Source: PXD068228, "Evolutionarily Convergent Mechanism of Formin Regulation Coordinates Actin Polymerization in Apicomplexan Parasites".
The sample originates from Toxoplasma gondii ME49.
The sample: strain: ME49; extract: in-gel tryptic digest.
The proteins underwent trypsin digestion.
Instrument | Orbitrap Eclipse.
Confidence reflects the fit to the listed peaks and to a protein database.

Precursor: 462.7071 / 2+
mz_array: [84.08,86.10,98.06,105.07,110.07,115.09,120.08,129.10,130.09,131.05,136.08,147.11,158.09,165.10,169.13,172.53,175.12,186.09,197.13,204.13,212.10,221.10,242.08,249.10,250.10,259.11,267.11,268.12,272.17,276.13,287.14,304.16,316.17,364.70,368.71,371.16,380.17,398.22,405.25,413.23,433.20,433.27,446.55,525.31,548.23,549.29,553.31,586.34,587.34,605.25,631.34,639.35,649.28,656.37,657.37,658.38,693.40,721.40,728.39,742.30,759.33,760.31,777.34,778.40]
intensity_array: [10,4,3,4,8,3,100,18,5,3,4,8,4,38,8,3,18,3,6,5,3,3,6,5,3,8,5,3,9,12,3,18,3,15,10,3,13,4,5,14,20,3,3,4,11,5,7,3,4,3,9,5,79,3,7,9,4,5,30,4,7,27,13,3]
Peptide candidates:
* FQTDEER (99%)
Modifications: none | Calculated monoisotopic mass: 923.3985 Da | Error: +1.3 ppm | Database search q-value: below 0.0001 | Observed mass: 923.400 Da
Fragment assignments: 120.08 immonium F; 158.09 y1-NH3; 175.12 y1; 259.11 b2-NH3; 276.13 b2; 287.14 y2-NH3; 304.16 y2; 380.17 y6-H2O 2+; 433.20 y3; 548.23 y4; 649.28 y5; 759.33 y6-H2O; 760.31 y6-NH3; 777.34 y6